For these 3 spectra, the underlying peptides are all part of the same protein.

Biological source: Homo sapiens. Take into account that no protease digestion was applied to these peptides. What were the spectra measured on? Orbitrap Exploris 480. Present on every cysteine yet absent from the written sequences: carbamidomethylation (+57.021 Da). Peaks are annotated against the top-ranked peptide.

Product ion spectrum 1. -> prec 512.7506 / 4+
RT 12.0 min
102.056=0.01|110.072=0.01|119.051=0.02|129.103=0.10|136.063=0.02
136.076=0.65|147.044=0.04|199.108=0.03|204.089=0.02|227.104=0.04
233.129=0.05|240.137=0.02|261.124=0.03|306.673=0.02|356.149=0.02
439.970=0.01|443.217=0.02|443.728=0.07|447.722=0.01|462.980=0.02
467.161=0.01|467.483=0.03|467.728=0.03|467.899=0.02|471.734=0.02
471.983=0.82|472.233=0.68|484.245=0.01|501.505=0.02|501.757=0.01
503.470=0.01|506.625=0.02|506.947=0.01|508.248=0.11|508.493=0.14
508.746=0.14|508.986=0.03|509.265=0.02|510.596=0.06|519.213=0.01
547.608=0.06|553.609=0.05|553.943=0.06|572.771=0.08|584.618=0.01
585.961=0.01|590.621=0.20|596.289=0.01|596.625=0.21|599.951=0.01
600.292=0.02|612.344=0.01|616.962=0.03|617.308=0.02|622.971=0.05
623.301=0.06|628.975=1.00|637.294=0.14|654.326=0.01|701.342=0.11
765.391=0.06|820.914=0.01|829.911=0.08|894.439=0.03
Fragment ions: y16³⁺ = 628.975 | y16⁴⁺ = 471.983 | y16⁴⁺ M+1 = 472.233 | imm(Y) = 136.076 | y15³⁺ = 596.625 | y11²⁺ = 637.294 | precursor-NH3⁴⁺ = 508.493 | precursor-NH3⁴⁺ M+1 = 508.746 | y12²⁺ = 701.342 | y9²⁺ = 508.248 | y10²⁺ = 572.771 | y14²⁺ = 829.911 | y8²⁺ = 443.728 | y14³⁺ M+1 = 553.943 | y13³⁺ = 510.596 | y13²⁺ = 765.391 | y14³⁺ = 553.609 | a2 = 233.129 | y2-H2O = 227.104 | y15²⁺ = 894.439 | b2 = 261.124 | y12³⁺ = 467.899 | internal PEE = 356.149 | internal PEEK = 484.245 | b4 = 519.213 | y15⁴⁺ = 447.722 | imm(E) = 102.056
Candidate: YPEEKKEEEGSANRRPE
Estimated probability: 0.99

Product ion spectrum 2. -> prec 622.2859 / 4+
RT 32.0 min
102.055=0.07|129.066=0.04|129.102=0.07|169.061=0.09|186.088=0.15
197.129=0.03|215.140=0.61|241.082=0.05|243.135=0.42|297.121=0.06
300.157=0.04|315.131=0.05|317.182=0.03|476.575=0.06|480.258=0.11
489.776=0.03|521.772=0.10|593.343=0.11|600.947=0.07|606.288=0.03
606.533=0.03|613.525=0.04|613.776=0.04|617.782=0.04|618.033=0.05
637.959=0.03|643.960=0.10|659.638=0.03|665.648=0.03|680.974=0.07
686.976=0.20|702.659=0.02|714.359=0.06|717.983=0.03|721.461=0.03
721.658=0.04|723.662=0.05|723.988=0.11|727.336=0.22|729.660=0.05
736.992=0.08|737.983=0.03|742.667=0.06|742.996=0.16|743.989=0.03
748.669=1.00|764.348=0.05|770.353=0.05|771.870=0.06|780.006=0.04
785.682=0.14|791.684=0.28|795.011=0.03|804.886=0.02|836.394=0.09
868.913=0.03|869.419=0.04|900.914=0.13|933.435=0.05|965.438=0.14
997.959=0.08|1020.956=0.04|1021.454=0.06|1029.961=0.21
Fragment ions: y19³⁺ = 748.669 | a2 = 215.140 | b2 = 243.135 | y20³⁺ = 791.684 | y17²⁺ = 1029.961 | y17³⁺ = 686.976 | internal GQ = 186.088 | y16²⁺ = 965.438 | y15²⁺ = 900.914 | y5 = 593.343 | y4 = 480.258 | y16³⁺ = 643.960 | y9²⁺ = 521.772 | y14²⁺ = 836.394 | y17-CH4SO²⁺ = 997.959 | y15³⁺ = 600.947 | imm(E) = 102.055 | y12²⁺ = 714.359 | y17-NH3²⁺ = 1021.454 | y13²⁺ = 771.870 | y12³⁺ = 476.575 | internal EGQ-H2O = 297.121 | y18³⁺ = 729.660 | internal EGQ = 315.131 | precursor-NH3⁴⁺ = 618.033 | y16-CH4SO²⁺ = 933.435 | b3 = 300.157 | precursor-H2O⁴⁺ = 617.782 | y15-CH4SO²⁺ M+1 = 869.419 | y17-H2O²⁺ = 1020.956 | precursor-CH4SO⁴⁺ = 606.288 | precursor-CH4SO⁴⁺ M+1 = 606.533 | y15-CH4SO²⁺ = 868.913 | y9-CH4SO²⁺ = 489.776
Candidate: LEGQEEEEDNRDSSM[Oxidation]KLSFRA
Estimated probability: 0.99

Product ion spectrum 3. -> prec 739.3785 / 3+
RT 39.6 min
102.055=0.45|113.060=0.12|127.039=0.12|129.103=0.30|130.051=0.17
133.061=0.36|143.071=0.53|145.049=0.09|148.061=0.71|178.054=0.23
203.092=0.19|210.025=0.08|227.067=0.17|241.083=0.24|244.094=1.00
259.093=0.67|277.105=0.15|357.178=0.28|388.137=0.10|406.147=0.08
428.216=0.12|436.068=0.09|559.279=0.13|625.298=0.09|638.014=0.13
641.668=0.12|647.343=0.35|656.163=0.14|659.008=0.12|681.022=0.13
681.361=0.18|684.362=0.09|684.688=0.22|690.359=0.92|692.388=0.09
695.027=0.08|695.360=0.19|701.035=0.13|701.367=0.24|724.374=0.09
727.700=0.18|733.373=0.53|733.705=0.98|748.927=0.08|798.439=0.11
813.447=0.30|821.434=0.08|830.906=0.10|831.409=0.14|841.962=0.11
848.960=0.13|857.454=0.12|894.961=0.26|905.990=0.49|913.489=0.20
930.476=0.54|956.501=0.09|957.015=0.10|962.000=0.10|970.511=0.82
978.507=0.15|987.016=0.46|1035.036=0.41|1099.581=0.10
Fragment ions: b2 = 244.094 | precursor-NH3³⁺ = 733.705 | y1 = 148.061 | y2-H2O = 259.093 | y16²⁺ = 930.476 | precursor-H2O³⁺ = 733.373 | b16²⁺ = 905.990 | y17²⁺ = 987.016 | imm(E) = 102.055 | b18²⁺ = 1035.036 | b14²⁺ = 813.447 | b3 = 357.178 | y15²⁺ = 894.961 | y18³⁺ M+1 = 701.367 | b2-NH3 = 227.067 | y1-H2O = 130.051 | y17-NH3²⁺ = 978.507 | y2 = 277.105 | y14²⁺ M+1 = 831.409 | y18³⁺ = 701.035 | y9²⁺ = 559.279 | b4 = 428.216 | b15²⁺ = 841.962 | b7 = 798.439 | y14²⁺ = 830.906 | b17-NH3²⁺ = 962.000 | b10 = 1099.581 | y3-H2O = 388.137 | b12²⁺ = 692.388 | b13²⁺ = 748.927 | y3 = 406.147
Candidate: DQLAKELTAEKRLEGQEEE
Estimated probability: 0.99

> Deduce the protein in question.
Chromogranin-A (CHGA, P10645).

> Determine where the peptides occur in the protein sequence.
DQLAKELTAEKRLEGQEEE (346-364), LEGQEEEEDNRDSSMKLSFRA (358-378), YPEEKKEEEGSANRRPE (414-430).

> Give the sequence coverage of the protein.
11% coverage, from 50 of 457 residues.